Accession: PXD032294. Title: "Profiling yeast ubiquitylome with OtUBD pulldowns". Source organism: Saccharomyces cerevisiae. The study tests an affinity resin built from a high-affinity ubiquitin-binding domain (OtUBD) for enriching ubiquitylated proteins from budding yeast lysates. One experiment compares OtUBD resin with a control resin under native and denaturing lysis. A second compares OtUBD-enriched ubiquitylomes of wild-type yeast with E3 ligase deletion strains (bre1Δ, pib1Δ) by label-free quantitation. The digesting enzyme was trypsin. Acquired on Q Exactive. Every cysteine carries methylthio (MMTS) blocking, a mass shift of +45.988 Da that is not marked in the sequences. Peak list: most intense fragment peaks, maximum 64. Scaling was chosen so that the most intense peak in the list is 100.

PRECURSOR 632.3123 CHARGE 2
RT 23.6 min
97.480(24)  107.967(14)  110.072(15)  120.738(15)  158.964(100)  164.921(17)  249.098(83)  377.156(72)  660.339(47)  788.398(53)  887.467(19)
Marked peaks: y5 = 660.339, y6 +Q = 788.398, y7 +V = 887.467, b2 +(pyro)-QH = 249.098, b3 +Q = 377.156, Imm-H = 110.072
Proposed peptide: (pyro)-QHQVQTQQQR
Confidence: 90%
Could also be: none found
Explained intensity: 63%
Cleavages seen: 4 of 9
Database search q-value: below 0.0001
Protein: Autophagy-related protein 13 (ATG13, Q06628)
Location: 328-337
Protein's organism: Saccharomyces cerevisiae